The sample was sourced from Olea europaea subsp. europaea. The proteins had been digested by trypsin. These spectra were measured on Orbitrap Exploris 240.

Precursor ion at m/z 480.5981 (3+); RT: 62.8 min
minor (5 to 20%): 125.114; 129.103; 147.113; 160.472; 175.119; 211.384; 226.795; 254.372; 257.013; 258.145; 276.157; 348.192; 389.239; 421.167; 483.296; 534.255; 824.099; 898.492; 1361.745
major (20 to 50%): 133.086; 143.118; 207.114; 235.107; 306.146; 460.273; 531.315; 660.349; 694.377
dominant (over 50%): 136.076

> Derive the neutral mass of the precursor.
Result 1438.772 Da; calc: (m/z − 1.00728) × 3.

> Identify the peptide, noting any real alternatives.
YAILDAVYAALEK (0.99)

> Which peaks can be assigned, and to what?
Imm-Y	136.076
y5	531.315
y6	694.377
int(YAA)	306.146
b2	235.107
a2	207.114
y4	460.273
y2	276.157
y1	147.113
y2-H2O	258.145
b3	348.192
y3	389.239
y1-H2O	129.103

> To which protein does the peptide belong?
Glucan endo-1,3-beta-glucosidase, acidic-like (OLEA9_A066957, A0A8S0T8E1), residues 243 to 255.

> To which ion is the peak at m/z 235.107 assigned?
The peak at m/z 235.107 comes from b2, that is, the first 2 residues (YA), charge 1+.